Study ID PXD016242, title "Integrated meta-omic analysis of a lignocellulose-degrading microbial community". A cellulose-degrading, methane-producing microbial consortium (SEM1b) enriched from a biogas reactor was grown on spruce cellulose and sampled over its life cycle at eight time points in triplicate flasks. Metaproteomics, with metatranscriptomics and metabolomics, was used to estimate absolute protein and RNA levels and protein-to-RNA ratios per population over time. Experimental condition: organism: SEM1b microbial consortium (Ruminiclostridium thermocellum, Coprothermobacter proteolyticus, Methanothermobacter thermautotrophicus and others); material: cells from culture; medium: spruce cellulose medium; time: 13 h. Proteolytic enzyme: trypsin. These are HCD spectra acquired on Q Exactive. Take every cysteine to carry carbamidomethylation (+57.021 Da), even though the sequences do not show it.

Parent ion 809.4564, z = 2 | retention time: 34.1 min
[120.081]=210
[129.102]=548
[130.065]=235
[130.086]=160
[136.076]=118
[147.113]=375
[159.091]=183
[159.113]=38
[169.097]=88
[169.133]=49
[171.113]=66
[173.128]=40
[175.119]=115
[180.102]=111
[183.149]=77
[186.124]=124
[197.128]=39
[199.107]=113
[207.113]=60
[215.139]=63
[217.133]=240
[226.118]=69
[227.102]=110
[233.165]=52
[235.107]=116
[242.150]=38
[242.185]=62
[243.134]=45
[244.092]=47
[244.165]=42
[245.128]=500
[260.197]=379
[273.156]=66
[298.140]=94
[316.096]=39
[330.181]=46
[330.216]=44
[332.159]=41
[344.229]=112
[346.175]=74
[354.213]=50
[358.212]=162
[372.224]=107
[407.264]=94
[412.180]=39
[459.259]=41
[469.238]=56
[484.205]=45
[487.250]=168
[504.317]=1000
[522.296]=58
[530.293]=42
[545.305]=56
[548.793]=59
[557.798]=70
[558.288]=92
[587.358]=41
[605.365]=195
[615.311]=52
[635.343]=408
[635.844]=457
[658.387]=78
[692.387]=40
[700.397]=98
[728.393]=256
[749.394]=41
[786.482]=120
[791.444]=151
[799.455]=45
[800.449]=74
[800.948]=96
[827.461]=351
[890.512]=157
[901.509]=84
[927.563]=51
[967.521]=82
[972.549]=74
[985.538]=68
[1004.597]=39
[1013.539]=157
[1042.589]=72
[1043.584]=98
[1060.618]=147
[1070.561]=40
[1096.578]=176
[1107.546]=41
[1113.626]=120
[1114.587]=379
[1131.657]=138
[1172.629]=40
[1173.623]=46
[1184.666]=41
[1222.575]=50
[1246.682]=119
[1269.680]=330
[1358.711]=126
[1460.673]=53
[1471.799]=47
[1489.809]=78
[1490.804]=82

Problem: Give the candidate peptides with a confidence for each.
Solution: KGSVDAGIVWTPFIK
Estimated probability: 0.99

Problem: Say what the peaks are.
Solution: 120.081 -> imm(F), 129.102 -> y1-H2O, 130.086 -> y1-NH3, 147.113 -> y1, 159.091 -> imm(W), 169.097 -> b2-NH3, 171.113 -> internal GI, 186.124 -> b2, 199.107 -> internal TP, 217.133 -> internal PF-CO, 242.150 -> internal AGI, 242.185 -> y2-H2O, 244.092 -> internal DAG, 245.128 -> internal PF, 260.197 -> y2, 273.156 -> b3, 344.229 -> a4, 346.175 -> internal TPF, 354.213 -> b4-H2O, 358.212 -> internal PFI, 372.224 -> b4, 407.264 -> y3, 459.259 -> a5, 469.238 -> b5-H2O, 487.250 -> b5, 504.317 -> y4, 522.296 -> y9-NH3++, 530.293 -> a6, 548.793 -> b11-H2O++, 557.798 -> b11++, 558.288 -> b6, 587.358 -> y5-H2O, 605.365 -> y5, 615.311 -> b7, 700.397 -> a8, 728.393 -> b8, 791.444 -> y6, 800.449 -> precursor-H2O++, 800.948 -> precursor-H2O++ isotope, 827.461 -> b9, 890.512 -> y7, 1013.539 -> b10, 1043.584 -> y9-NH3, 1060.618 -> y9, 1096.578 -> b11-H2O, 1114.587 -> b11, 1131.657 -> y10, 1246.682 -> y11, 1358.711 -> b13, 1471.799 -> b14, 1489.809 -> y14, 1490.804 -> y14 isotope